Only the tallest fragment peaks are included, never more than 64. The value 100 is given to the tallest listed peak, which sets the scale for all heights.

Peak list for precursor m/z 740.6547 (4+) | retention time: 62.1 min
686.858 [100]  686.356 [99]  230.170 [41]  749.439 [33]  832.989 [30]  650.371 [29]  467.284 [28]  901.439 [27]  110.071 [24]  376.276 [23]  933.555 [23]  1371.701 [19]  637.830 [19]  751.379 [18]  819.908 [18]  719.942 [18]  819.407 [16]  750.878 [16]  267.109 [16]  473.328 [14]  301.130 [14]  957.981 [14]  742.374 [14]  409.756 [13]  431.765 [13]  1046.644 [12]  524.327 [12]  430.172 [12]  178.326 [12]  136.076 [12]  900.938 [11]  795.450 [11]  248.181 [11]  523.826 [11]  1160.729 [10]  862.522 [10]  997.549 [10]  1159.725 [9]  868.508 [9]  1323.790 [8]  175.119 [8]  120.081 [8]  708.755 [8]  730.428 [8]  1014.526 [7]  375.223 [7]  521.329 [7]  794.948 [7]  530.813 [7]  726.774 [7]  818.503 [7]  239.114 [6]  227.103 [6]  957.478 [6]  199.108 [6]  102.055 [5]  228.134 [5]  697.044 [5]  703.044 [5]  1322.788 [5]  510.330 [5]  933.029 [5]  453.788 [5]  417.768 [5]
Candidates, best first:
1) K[TMT6plex]YEVLALLYHEPPEDDK[TMT6plex]ASQR (very high, 99%)
Modifications: a TMT 6/10/11-plex tag on K1 and a TMT 6/10/11-plex tag on K17 | Theoretical neutral mass: 2958.5857 Da | Protein: Calsequestrin-1 (Casq1, O09165) | Location: 63-83 | Order not shown by the fragments: K1-Y2, P13-D16, K17-Q20
Peak identities:
102.055 → imm(E)
110.071 → imm(H)
136.076 → imm(Y)
175.119 → y1
199.108 → internal-EP-CO
227.103 → internal-EP
230.170 → tag ion
239.114 → internal-HE-CO
267.109 → internal-HE
301.130 → internal-YH
375.223 → b4 2+
409.756 → y5 2+
430.172 → internal-YHE
431.765 → b5 2+
467.284 → b6 2+
521.329 → b2
523.826 → b7 2+
524.327 → b7 2+ isotope
637.830 → y9 2+
650.371 → b3
686.356 → y10 2+
686.858 → y10 2+ isotope
730.428 → b10 2+
749.439 → b4
750.878 → y11 2+
751.379 → y11 2+ isotope
794.948 → b11 2+
795.450 → b11 2+ isotope
818.503 → y5
819.407 → y12 2+
819.908 → y12 2+ isotope
862.522 → b5
900.938 → y13 2+
933.555 → b6
957.478 → y14 2+
1046.644 → b7
1159.725 → b8
1160.729 → b8 isotope
1322.788 → b9
1323.790 → b9 isotope
1371.701 → y10

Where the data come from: Organism: Mus musculus. The sample: strain: C57BL/6J; material: quadriceps muscle; extract: TiO2 phosphopeptide enrichment (acetyl-lysine flow-through); sex: male; mixed groups: young, aged, aged + Corylin, pooled reference. The protease used was trypsin. Spectra were acquired on Orbitrap Fusion Lumos.